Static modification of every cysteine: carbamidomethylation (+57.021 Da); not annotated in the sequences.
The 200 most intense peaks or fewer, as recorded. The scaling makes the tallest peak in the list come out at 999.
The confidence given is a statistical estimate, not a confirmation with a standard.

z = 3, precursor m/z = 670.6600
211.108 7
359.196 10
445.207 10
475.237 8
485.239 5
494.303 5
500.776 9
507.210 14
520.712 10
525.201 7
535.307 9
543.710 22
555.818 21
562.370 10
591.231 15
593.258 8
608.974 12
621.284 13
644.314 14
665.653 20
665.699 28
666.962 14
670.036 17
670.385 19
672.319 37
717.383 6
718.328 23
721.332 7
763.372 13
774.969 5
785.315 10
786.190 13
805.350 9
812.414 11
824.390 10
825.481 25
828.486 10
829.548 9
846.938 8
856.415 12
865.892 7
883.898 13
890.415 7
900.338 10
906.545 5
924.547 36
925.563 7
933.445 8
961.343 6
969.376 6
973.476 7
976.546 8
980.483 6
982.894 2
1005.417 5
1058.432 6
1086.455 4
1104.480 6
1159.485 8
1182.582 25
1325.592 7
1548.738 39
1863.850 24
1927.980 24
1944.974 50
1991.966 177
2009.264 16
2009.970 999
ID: EEEHM[+15.9949]IDWVEK[+86.0368]HVVK
Certainty: speculative, 30%
Competing matches: EEEHM[+15.9949]IDWVEKHVVK[+86.0368] (speculative, 5%)
Fragment ions for the leading candidate:
* 825.481 = y6
* 924.547 = y7
* 555.818 = y8++
* 785.315 = b6
* 900.338 = b7
* 543.710 = b8++
* 1863.850 = b14
* 906.545 = y7-H2O

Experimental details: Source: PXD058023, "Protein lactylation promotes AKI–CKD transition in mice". Source organism: Mus musculus. Sample details: material: kidney. Cleaved with trypsin. What were the spectra measured on? timsTOF Pro. The software merged each recognised isotope cluster into one peak at charge 1.